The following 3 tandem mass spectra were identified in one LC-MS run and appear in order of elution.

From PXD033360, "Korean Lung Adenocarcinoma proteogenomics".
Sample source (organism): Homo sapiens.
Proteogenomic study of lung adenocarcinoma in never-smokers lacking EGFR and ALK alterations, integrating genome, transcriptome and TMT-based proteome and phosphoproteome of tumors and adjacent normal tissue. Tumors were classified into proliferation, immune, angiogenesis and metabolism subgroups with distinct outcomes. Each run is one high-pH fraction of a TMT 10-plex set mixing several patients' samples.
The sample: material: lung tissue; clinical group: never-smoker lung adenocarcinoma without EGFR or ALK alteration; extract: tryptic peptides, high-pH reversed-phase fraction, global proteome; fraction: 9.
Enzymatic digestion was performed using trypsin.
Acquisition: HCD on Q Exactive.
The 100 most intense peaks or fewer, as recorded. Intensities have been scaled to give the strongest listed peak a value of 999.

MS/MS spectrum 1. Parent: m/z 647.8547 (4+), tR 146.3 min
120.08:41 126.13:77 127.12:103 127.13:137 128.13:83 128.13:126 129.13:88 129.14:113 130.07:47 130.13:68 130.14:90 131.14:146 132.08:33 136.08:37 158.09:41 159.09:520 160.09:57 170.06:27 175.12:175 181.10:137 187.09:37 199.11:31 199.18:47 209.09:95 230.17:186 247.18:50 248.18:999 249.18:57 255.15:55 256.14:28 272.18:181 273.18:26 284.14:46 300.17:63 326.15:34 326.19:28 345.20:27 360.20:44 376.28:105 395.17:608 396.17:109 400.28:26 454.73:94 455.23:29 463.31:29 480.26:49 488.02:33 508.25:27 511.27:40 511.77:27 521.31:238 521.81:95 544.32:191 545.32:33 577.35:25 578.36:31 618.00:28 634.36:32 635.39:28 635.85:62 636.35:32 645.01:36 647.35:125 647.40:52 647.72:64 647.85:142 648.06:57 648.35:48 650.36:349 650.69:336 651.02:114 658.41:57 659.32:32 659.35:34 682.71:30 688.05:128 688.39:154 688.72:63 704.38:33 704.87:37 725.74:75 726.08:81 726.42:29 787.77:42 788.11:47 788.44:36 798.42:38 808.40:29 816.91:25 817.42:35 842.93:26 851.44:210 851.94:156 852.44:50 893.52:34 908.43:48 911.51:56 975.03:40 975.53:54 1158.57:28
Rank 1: [+229.1629]-EPWLLPSQHNDIIRDALGQR isolated at M+1, 90%
Modifications: a TMT 6/10/11-plex tag on the N-terminus; Theoretical neutral mass: 2586.3870 Da; Matched intensity: 40%; Backbone bonds with an ion: 7 of 19; Source protein: Neutral alpha-glucosidase AB (GANAB, Q14697)
What each peak is: 175.12 y_1 | 360.20 y_3 | 544.32 y_5 | 659.35 y_6 | 521.31 y_9 2+ | 635.85 y_11 2+ | 704.38 y_12 2+ | 158.09 y_1-NH3 | 798.42 y_7-NH3 | 911.51 y_8-NH3 | 851.44 y_15-H2O 2+ | 650.36 b_9-H2O 2+ | 159.09 immonium W | 230.17 intact tag | 126.13 reporter | 127.12 reporter | 127.13 reporter | 128.13 reporter | 128.13 reporter | 129.13 reporter | 129.14 reporter | 130.13 reporter | 130.14 reporter | 131.14 reporter | 160.09 immonium W isotope | 521.81 y_9 2+ isotope | 545.32 y_5 isotope | 636.35 y_11 2+ isotope | 704.87 y_12 2+ isotope | 851.94 y_15-H2O 2+ isotope | 852.44 y_15-H2O 2+ 2nd isotope

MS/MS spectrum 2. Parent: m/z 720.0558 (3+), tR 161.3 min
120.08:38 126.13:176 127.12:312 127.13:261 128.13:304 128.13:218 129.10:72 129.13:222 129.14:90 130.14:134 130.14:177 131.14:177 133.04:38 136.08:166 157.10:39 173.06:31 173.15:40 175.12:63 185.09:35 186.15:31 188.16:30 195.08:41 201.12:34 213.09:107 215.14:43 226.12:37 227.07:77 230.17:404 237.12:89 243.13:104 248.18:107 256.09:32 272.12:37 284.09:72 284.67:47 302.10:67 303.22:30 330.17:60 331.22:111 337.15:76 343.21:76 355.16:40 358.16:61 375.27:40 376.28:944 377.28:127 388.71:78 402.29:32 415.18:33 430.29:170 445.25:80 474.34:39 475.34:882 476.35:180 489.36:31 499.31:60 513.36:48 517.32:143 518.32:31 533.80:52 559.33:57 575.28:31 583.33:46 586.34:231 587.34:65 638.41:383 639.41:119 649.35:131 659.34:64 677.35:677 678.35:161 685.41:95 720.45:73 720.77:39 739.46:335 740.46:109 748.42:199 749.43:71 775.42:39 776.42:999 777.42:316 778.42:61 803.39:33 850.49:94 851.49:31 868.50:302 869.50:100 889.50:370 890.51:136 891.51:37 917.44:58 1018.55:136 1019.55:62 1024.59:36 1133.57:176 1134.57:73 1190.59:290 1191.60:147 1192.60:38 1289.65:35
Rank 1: [+229.1629]-TVSC[+57.0215]VLEDGVETYVK[+229.1629] isolated at M+1, 99%
Modifications: a TMT 6/10/11-plex tag on the N-terminus, carbamidomethylation on C4 and a TMT 6/10/11-plex tag on K15; Theoretical neutral mass: 2156.1441 Da; Matched intensity: 84%; Backbone bonds with an ion: 14 of 14; Source protein: EMILIN-1 (EMILIN1, Q9Y6C2)
What each peak is: 376.28 y_1 | 475.34 y_2 | 638.41 y_3 | 739.46 y_4 | 868.50 y_5 | 1024.59 y_7 | 331.22 b_1 | 430.29 b_2 | 517.32 b_3 | 677.35 b_4 | 776.42 b_5 | 889.50 b_6 | 1018.55 b_7 | 1133.57 b_8 | 1190.59 b_9 | 1289.65 b_10 | 850.49 y_5-H2O | 499.31 b_3-H2O | 659.34 b_4-H2O | 303.22 a_1 | 402.29 a_2 | 649.35 a_4 | 748.42 a_5 | 129.10 internal GV-CO | 157.10 internal GV | 173.06 internal DG | 215.14 internal LE-CO | 243.13 internal LE | 272.12 internal DGV | 284.09 internal EDG-H2O | 302.10 internal EDG | 358.16 internal LED | 415.18 internal LEDG | 133.04 immonium C(cam) | 136.08 immonium Y | 230.17 intact tag | 126.13 reporter | 127.12 reporter | 127.13 reporter | 128.13 reporter | 128.13 reporter | 129.13 reporter | 129.14 reporter | 130.14 reporter | 130.14 reporter | 131.14 reporter | 377.28 y_1 isotope | 476.35 y_2 isotope | 518.32 b_3 isotope | 639.41 y_3 isotope | 678.35 b_4 isotope | 740.46 y_4 isotope | 749.43 a_5 isotope | 777.42 b_5 isotope | 778.42 b_5 2nd isotope | 851.49 y_5-H2O isotope | 869.50 y_5 isotope | 890.51 b_6 isotope | 891.51 b_6 2nd isotope | 1019.55 b_7 isotope | 1134.57 b_8 isotope | 1191.60 b_9 isotope | 1192.60 b_9 2nd isotope

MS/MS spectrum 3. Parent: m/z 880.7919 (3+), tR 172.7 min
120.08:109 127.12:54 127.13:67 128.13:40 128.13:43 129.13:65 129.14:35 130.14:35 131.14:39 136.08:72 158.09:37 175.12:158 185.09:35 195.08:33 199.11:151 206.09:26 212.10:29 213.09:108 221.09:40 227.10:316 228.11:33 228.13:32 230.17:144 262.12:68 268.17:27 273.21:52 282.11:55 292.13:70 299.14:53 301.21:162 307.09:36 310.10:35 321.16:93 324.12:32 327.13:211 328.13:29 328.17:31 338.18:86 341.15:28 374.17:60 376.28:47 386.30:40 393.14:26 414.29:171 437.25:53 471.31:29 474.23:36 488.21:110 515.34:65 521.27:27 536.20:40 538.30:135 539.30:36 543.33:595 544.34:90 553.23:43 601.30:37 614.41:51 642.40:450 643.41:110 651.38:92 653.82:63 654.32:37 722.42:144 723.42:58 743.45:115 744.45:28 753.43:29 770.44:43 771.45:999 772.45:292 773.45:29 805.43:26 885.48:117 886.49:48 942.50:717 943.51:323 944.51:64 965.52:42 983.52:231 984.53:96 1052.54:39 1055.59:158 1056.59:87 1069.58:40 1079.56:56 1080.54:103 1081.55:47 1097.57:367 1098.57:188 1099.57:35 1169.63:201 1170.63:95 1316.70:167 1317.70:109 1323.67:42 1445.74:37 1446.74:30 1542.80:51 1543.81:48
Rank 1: [+229.1629]-ALEVEPDNPEFNIGYAITVYR isolated at M+1, 99%
Modifications: a TMT 6/10/11-plex tag on the N-terminus; Theoretical neutral mass: 2638.3482 Da; Matched intensity: 93%; Backbone bonds with an ion: 19 of 20; Source protein: Interferon-induced protein with tetratricopeptide repeats 5 (IFIT5, Q13325)
What each peak is: 175.12 y_1 | 338.18 y_2 | 437.25 y_3 | 538.30 y_4 | 651.38 y_5 | 722.42 y_6 | 885.48 y_7 | 942.50 y_8 | 1055.59 y_9 | 1169.63 y_10 | 1316.70 y_11 | 1445.74 y_12 | 1542.80 y_13 | 301.21 b_1 | 414.29 b_2 | 543.33 b_3 | 642.40 b_4 | 771.45 b_5 | 983.52 b_7 | 1097.57 b_8 | 1323.67 b_10 | 158.09 y_1-NH3 | 321.16 y_2-NH3 | 521.27 y_4-NH3 | 753.43 b_5-H2O | 965.52 b_7-H2O | 1079.56 b_8-H2O | 1080.54 b_8-NH3 | 273.21 a_1 | 386.30 a_2 | 515.34 a_3 | 614.41 a_4 | 743.45 a_5 | 1069.58 a_8 | 185.09 internal PD-CO | 199.11 internal EP-CO | 212.10 internal NP | 213.09 internal PD | 221.09 internal GY | 227.10 internal EP | 228.13 internal NI | 262.12 internal FN | 292.13 internal GYA | 327.13 internal PDN | 341.15 internal NPE | 374.17 internal PEF | 488.21 internal NPEF | 553.23 internal PDNPE | 601.30 internal PEFNI | 120.08 immonium F | 136.08 immonium Y | 230.17 intact tag | 127.12 reporter | 127.13 reporter | 128.13 reporter | 128.13 reporter | 129.13 reporter | 129.14 reporter | 130.14 reporter | 131.14 reporter | 228.11 internal EP isotope | 328.13 internal PDN isotope | 539.30 y_4 isotope | 544.34 b_3 isotope | 643.41 b_4 isotope | 723.42 y_6 isotope | 744.45 a_5 isotope | 772.45 b_5 isotope | 773.45 b_5 2nd isotope | 886.49 y_7 isotope | 943.51 y_8 isotope | 944.51 y_8 2nd isotope | 984.53 b_7 isotope | 1056.59 y_9 isotope | 1081.55 b_8-NH3 isotope | 1098.57 b_8 isotope | 1099.57 b_8 2nd isotope | 1170.63 y_10 isotope | 1317.70 y_11 isotope | 1446.74 y_12 isotope | 1543.81 y_13 isotope